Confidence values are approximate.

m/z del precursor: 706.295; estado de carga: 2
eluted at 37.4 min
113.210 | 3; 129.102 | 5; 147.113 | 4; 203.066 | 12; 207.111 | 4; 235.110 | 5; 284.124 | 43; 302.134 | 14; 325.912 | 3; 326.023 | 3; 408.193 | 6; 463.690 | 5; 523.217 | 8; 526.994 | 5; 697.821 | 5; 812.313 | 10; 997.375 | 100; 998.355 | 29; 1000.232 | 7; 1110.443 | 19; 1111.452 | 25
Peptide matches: {"DSVIGEQC[+57.0215]DTC[+57.0215]K": "near certain, 99%"}
Modifications: carbamidomethylation on C8 and carbamidomethylation on C11
Intensity explained: 75%
Backbone bonds with an ion: 6 of 11
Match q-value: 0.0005
Source protein: Terribly reduced optic lobes, isoform BD (trol, A0ACD4DAU3)
Position in protein: 2014-2025
Protein's organism: Drosophila melanogaster
Precursor neutral mass: 1410.575 Da
Order taken from the database: D1-S2, G5-C8, T10-C11
What each peak is:
113.210 | 3 (?); 129.102 | 5 (y1-H2O); 147.113 | 4 (y1); 203.066 | 12 (b2); 207.111 | 4 (?); 235.110 | 5 (?); 284.124 | 43 (b3-H2O); 302.134 | 14 (b3); 325.912 | 3 (?); 326.023 | 3 (?); 408.193 | 6 (y3); 463.690 | 5 (?); 523.217 | 8 (y4); 526.994 | 5 (?); 697.821 | 5 (?); 812.313 | 10 (?); 997.375 | 100 (y8); 998.355 | 29 (?); 1000.232 | 7 (?); 1110.443 | 19 (y9); 1111.452 | 25 (y9 isotope)

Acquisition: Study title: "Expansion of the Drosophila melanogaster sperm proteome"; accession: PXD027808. Origin (species): Drosophila melanogaster. Conditions of this sample: strain: w1118; material: sperm from seminal vesicles; time: 7 days old; medium: cornmeal medium. Protease used: trypsin. Which instrument? Q Exactive.